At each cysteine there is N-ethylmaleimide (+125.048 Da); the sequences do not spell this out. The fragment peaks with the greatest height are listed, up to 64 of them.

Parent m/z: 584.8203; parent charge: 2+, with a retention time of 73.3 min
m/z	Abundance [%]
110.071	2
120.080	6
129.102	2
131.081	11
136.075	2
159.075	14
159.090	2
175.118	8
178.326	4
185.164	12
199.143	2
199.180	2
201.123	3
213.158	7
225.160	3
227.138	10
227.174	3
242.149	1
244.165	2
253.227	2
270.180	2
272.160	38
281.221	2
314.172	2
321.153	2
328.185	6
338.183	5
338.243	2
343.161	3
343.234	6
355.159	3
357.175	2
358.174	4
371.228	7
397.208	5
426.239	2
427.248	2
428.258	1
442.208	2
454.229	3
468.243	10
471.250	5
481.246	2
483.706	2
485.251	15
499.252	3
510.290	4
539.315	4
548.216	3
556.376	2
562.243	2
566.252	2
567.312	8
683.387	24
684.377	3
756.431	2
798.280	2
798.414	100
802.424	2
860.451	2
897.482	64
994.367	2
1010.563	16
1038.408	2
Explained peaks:
120.080  imm(F)
131.081  a2
136.075  imm(Y)
159.075  b2
175.118  y1
185.164  internal-LV-CO
199.143  internal-VV
213.158  internal-LV
244.165  a3
272.160  b3
314.172  internal-VDV
321.153  y2-NH3
328.185  internal-LVD
338.183  y2
343.234  a4
371.228  b4
468.243  b5-H2O
485.251  y3
567.312  b6-H2O
683.387  y5
798.414  y6
897.482  y7
1010.563  y8
Possible peptides:
#1 SALVDVVFYR, 0.99
PTMs: none
Calculated mass: 1167.6288 Da
Matched intensity: 77%
Cleavages seen: 7 of 9
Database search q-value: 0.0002
Measured neutral mass: 1167.626 Da
Peptide ends: one end was not made by the enzyme
Order not fixed by the main ion series: S1-A2

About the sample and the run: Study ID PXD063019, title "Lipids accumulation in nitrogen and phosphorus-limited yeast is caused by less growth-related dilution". Species listed for the study: Yarrowia lipolytica and Rhodotorula toruloides. Experimental condition: strain: IFO0880; material: cells; method: label-free data-dependent acquisition, Orbitrap Fusion Lumos. The protease used was trypsin. The method of fragmentation was HCD.